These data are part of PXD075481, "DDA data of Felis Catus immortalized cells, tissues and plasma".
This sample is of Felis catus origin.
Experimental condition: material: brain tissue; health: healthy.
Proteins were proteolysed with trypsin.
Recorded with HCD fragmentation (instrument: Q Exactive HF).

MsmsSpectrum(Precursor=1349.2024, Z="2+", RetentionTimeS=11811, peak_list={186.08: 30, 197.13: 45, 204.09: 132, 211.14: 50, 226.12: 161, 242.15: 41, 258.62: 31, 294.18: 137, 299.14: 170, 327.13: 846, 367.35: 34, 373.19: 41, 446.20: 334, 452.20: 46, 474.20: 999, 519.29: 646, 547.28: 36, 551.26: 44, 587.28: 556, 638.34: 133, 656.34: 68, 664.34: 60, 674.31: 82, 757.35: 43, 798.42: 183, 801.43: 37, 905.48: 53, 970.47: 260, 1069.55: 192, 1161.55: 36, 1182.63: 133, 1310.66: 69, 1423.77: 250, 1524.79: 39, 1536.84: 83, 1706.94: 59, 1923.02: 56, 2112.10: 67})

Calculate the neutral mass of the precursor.
2696.390 Da; that is (m/z − 1.00728) times 2.

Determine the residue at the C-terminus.
Residue: lysine (K).

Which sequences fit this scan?
[Gln->pyro-Glu]-QSGAFLSTSEGLILQLVGDAAHPQFK - 0.99

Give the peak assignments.
b5 = 474.20, b4 = 327.13, y4 = 519.29, b6 = 587.28, a5 = 446.20, y9 = 970.47, y13 = 1423.77, y10 = 1069.55, y7 = 798.42, a4 = 299.14, internal-PQ = 226.12, y2 = 294.18, y11 = 1182.63, y14 = 1536.84, b7 = 674.31, y12 = 1310.66, y16 = 1706.94, y18 = 1923.02, b8-H2O = 757.35, internal-PQF = 373.19, internal-LQ = 242.15, b12 = 1161.55